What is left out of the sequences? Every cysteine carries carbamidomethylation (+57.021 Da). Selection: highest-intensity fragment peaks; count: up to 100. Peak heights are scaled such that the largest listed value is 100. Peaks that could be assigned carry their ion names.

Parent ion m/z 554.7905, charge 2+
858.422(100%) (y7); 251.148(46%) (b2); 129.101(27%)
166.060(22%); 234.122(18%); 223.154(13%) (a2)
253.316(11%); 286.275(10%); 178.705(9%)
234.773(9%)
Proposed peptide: HLAHSM[+15.9949]LQR, probability 60%

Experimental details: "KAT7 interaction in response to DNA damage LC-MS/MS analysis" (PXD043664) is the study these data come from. The sample under study is from Homo sapiens. Proteins were digested with trypsin. Spectra were acquired by HCD fragmentation; the instrument was Orbitrap Exploris 480.